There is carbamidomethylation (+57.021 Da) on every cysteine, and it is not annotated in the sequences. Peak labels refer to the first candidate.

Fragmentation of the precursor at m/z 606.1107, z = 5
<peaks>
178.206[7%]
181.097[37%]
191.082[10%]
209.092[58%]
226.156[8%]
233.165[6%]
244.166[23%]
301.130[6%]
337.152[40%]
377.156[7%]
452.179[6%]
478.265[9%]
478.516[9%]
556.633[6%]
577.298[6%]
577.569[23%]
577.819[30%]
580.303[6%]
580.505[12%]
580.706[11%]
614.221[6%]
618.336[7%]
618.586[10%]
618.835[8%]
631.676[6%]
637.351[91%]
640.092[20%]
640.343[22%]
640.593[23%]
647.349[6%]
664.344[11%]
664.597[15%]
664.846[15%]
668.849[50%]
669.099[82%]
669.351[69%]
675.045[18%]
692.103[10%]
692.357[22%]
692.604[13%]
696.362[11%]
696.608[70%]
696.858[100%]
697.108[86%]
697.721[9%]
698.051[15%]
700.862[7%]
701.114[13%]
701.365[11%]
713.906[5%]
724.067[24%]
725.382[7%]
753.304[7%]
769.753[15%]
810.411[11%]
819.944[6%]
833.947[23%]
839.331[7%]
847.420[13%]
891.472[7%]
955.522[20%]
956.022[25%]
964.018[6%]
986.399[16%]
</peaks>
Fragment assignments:
m/z 244.166: y(2) +PK
m/z 955.522: y(15) 2+
m/z 637.351: y(15) 3+
m/z 675.045: y(16) 3+ +L
m/z 724.067: y(17) 3+ +F
m/z 769.753: y(18) 3+ +H
m/z 580.303: y(23) 5+
m/z 226.156: y(2)-H2O
m/z 209.092: b(2)-H2O
m/z 337.152: b(3)-H2O
m/z 452.179: b(4)-H2O
m/z 839.331: b(7)-H2O
m/z 986.399: b(8)-H2O
m/z 580.505: y(23) 5+ M+1
m/z 580.706: y(23) 5+ M+2
m/z 956.022: y(15) 2+ M+1
Best hit: EPQDSYHFLPFSLPHRRPHFFFPK
Chance of being right: 90%
Other contenders: none close
Modifications: none; Elemental formula: C147H200N38O33; Error: +1.0 ppm; Explained intensity: 28%; Cleavages seen: 6 of 23; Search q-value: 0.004; Protein match: Clusterin (CLU, A0A5F7ZJ02); Residues: 239-262; Measured neutral mass: 3025.517 Da

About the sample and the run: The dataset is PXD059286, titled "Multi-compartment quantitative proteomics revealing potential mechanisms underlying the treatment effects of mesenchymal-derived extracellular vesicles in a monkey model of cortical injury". The sample material stems from Macaca mulatta. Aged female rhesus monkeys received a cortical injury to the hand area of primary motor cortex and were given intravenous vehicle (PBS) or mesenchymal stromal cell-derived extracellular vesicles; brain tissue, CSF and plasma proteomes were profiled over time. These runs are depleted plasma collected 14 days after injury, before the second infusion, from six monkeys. Digested with trypsin. For these measurements the instrument was Orbitrap Fusion Lumos and fragmentation was done by HCD.